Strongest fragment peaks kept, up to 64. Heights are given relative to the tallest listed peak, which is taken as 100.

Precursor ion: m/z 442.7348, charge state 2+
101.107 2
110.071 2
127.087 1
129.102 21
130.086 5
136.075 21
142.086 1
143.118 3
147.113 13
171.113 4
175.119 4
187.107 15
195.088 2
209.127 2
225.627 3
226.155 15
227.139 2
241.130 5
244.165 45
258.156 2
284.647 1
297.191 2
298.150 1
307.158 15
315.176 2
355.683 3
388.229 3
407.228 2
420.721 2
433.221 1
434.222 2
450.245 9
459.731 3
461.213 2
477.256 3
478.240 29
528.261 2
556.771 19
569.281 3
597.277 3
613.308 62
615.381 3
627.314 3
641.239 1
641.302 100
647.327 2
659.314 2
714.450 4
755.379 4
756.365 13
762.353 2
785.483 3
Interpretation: TRGYYPK [confident, 99%]
Modified residues: none; Molecular formula: C41H61N11O11; Mass error: -0.2 ppm; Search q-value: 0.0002; Protein: RNA 3'-terminal phosphate cyclase (RTCA, O00442); Protein's organism: Homo sapiens; Observed mass: 883.455 Da; Residues the ladder does not order: T1-R2
Fragment ions: 101.107 (Imm-K), 129.102 (y1-18), 130.086 (y1-17), 136.075 (Imm-Y), 147.113 (y1), 226.155 (y2-18), 227.139 (y2-17), 241.130 (b2-17), 244.165 (y2), 258.156 (b2), 298.150 (b3-17), 315.176 (b3), 407.228 (y3), 434.222 (prec-17^2), 450.245 (a4), 461.213 (b4-17), 478.240 (b4), 613.308 (a5), 627.314 (y5), 641.302 (b5)

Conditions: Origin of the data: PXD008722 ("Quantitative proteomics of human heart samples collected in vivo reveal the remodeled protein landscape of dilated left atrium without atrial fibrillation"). The origin of the sample is Homo sapiens. Experimental condition: material: right atrium biopsy; clinical group: mitral valve regurgitation; fraction: 11. The peptides result from digestion with trypsin. MS2 spectra: HCD, acquired on Q Exactive.